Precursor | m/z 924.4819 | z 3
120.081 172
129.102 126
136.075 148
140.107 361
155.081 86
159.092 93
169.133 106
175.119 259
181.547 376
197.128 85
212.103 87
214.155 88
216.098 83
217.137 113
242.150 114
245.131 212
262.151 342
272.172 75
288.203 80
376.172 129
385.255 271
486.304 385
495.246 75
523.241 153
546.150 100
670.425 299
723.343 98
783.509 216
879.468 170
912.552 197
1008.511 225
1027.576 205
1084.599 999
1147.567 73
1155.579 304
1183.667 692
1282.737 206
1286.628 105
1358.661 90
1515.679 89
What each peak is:
175.119,y1
288.203,y2
385.255,y3
486.304,y4
670.425,y5
783.509,y6
912.552,y7
1027.576,y8
1084.599,y9
1183.667,y10
1282.737,y11
245.131,b2
376.172,b3
523.241,b4
1147.567,b11
1358.661,b14
217.137,a2
495.246,a4
155.081,internal GP
212.103,internal GGP
120.081,imm(F)
Assignment: IMMFIGGPATQGPGMVVGDELK(+56.03)TPIR
Confidence in the match: 0.90
Molecular formula: C123H203N31O35S3
Theoretical neutral mass: 2770.4220 Da
Matched intensity: 62%
Cleavages seen: 16 of 25
Source protein: Protein transport protein Sec23A (SEC23A, Q15436)
Location: 286-311
Organism: Homo sapiens
Precursor neutral mass: 2770.424 Da
Order taken from the database: I1-M2, I5-Q11, G12-G14

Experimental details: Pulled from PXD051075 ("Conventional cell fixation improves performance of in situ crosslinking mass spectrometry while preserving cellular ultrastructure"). The study's record names Escherichia coli and Homo sapiens. Sample details: strain: A549; material: cells; treatment: 4% formaldehyde fixation; dose: 1 mM labeling reagent; time: 30 min labeling; medium: Ham's F-12K with 10% FBS. Proteolysis: trypsin. The instrument was Orbitrap Eclipse, and the fragmentation method was HCD.